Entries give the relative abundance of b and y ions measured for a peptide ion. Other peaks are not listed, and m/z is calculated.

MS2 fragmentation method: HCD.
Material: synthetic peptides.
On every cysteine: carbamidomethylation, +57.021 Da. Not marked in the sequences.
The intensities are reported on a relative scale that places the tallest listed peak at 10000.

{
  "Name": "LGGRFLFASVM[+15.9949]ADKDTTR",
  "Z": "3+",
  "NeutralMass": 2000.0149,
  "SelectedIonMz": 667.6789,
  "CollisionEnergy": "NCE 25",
  "masses": [171.11,175.12,310.67,368.19,377.21,384.24,396.23,403.70,431.75,475.27,477.22,492.24,524.80,526.76,531.30,570.27,598.32,605.79,620.34,644.39,679.32,691.35,735.36,735.87,755.40,791.46,806.40,809.40,812.91,862.49,913.96,949.53,953.44,1048.59,1052.50,1139.54,1195.63,1381.69],
  "heights": [336,2969,5332,1443,7891,792,799,2961,1219,2068,8125,4373,1153,3872,463,4277,2317,2668,4492,2666,1788,794,6479,790,592,2754,10000,959,6602,4041,563,6455,7075,4929,676,1032,721,1216],
  "ann": ["b2","y1","y5 2+","y6 2+","y3","b4","b7 2+","y7 2+","b8 2+","b9 2+","y8 2+","y4","b10 2+","y9 2+","b5","y10 2+","b11 2+","y11 2+","y5","b6","y12 2+","b13 2+","y6","y13 2+","b14 2+","b7","y7","y14 2+","b15 2+","b8","b17 2+","b9","y8","b10","y9","y10","b11","b13"]
}

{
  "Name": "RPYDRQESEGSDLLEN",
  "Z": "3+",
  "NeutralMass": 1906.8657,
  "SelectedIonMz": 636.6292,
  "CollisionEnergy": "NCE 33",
  "masses": [133.06,254.16,262.10,375.19,408.71,417.22,473.23,516.75,532.25,581.27,609.78,653.29,688.35,710.81,767.35,816.41,823.89,888.41],
  "heights": [2712,78,546,81,34,30,245,86,475,378,126,211,34,10000,4800,44,3389,3250],
  "ann": ["y1","b2","y2","y3","b6 2+","b3","b7 2+","b8 2+","b4","b9 2+","b10 2+","b11 2+","b5","b12 2+","b13 2+","b6","b14 2+","b15 2+"]
}

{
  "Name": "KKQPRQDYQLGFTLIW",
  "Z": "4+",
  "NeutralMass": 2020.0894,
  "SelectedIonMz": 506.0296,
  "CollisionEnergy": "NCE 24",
  "masses": [129.10,205.10,257.20,294.50,318.18,348.86,385.26,391.54,429.24,431.27,441.25,448.25,497.27,522.78,530.95,532.31,568.65,586.81,606.34,643.35,671.86,679.38,736.40,745.40,795.92,849.49,852.47,881.50],
  "heights": [133,10000,25,26,1015,47,51,1205,221,43,222,239,286,619,1869,654,1183,2371,704,532,545,45,74,659,3296,96,7534,36],
  "ann": ["b2 2+","y1","b2","b7 3+","y2","b8 3+","b3","b9 3+","b10 3+","y3","b7 2+","b11 3+","b12 3+","b8 2+","b13 3+","y4","b14 3+","b9 2+","b15 3+","b10 2+","b11 2+","y5","y6","b12 2+","b13 2+","y7","b14 2+","b7"]
}

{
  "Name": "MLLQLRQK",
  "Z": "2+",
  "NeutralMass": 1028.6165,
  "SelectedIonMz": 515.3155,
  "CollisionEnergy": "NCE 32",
  "masses": [147.11,245.13,275.17,336.71,358.22,393.25,431.27,449.80,486.27,544.36,599.36,672.42,755.46,785.50,883.52,898.58],
  "heights": [1349,6445,274,509,1044,5371,1478,3042,405,3320,113,6274,590,10000,348,1733],
  "ann": ["y1","b2","y2","y5 2+","b3","y6 2+","y3","y7 2+","b4","y4","b5","y5","b6","y6","b7","y7"]
}